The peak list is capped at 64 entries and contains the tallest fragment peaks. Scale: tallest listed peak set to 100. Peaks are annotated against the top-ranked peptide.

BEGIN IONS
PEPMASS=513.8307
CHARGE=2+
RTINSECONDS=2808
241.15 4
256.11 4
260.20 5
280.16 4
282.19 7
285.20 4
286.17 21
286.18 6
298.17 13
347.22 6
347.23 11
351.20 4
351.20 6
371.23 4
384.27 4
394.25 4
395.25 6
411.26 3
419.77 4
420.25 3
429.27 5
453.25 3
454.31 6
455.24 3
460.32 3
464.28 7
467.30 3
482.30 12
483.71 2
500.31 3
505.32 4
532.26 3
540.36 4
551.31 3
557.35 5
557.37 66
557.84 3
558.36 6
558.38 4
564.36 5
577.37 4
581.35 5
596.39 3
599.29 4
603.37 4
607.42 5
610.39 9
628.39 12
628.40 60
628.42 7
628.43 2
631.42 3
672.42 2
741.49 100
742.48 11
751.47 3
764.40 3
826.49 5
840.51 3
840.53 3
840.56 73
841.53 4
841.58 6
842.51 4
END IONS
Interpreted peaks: 260.20 [y2 +LK] | 347.23 [y3 +S] | 557.37 [y5 +PI] | 628.40 [y6 +A] | 741.49 [y7 +L] | 840.56 [y8 +V] | 286.17 [b3 +SVV] | 610.39 [y6-H2O] | 505.32 [p-NH3^2+]
Match: SVVLAPISLK
Confidence in the match: almost certain
Other possibilities: none
Precursor mass error: -1.6 ppm
Share of listed intensity explained: 57%
Bond coverage: 6 of 9
Protein's organism: Candidatus Lokiarchaeum
Observed mass: 1025.647 Da

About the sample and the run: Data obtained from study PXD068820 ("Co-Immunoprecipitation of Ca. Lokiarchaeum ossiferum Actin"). The specimen is from Candidatus Lokiarchaeum ossiferum. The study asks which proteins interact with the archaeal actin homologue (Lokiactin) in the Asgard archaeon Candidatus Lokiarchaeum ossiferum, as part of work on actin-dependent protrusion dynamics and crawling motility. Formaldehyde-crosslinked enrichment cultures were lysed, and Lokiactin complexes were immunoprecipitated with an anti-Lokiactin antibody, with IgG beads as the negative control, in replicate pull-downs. Mild formaldehyde crosslinking, detergent lysis, anti-Lokiactin or IgG magnetic-bead IP; on-bead LysC/trypsin digestion, C18 StageTips; nanoLC (Aurora C18, 60 min gradient) on timsTOF HT in DDA-PASEF mode; FragPipe label-free quantification. Sample conditions: material: formaldehyde-crosslinked cell lysate; treatment: anti-Lokiactin antibody pull-down; extract: immunoprecipitation, on-bead digest. Proteins were proteolysed with trypsin. Tandem mass spectra were obtained on timsTOF HT.